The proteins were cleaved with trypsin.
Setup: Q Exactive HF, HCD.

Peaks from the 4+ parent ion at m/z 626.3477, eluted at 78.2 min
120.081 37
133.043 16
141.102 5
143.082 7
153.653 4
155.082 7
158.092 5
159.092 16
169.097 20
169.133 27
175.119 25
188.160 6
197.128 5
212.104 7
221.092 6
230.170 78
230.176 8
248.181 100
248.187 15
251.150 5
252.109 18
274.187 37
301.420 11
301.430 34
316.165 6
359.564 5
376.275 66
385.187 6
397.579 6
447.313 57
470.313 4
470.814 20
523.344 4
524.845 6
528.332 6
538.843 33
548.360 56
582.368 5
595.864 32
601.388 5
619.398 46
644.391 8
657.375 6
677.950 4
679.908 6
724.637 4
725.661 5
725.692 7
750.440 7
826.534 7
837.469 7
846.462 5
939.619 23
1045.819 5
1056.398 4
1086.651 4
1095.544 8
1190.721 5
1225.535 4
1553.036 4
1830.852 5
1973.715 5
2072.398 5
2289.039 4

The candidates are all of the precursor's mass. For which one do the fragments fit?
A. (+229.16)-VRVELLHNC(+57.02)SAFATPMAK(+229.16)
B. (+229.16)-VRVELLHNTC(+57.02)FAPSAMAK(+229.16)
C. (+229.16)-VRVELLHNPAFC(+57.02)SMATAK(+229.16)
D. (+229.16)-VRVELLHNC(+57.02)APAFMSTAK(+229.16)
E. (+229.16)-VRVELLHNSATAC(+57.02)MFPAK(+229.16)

Answer C: (+229.16)-VRVELLHNPAFC(+57.02)SMATAK(+229.16). How many b and y ions does each candidate match? 10 for A, 10 for B, 16 for C, 11 for D and 10 for E.

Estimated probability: 0.99
Annotated peaks: cleaved tag (230.170) | y(1) (376.275) | y(2) (447.313) | y(3) (548.360) | y(4) (619.398) | immonium F (120.081) | b(7)++ (538.843) | b(8)++ (595.864) | b(6) (939.619) | int(PA) (169.097) | int(HN) (252.109) | immonium C(cam) (133.043) | b(9)++ (644.391) | int(NP) (212.104) | b(5) (826.534) | y(6) (837.469) | y(5) (750.440) | int(PAF) (316.165) | b(8)+++ (397.579) | b(10)++ (679.908) | b(7)+++ (359.564) | b(8) (1190.721) | y(4)-H2O (601.388) | int(PA-CO) (141.102) | int(LH) (251.150) | b(6)++ (470.313)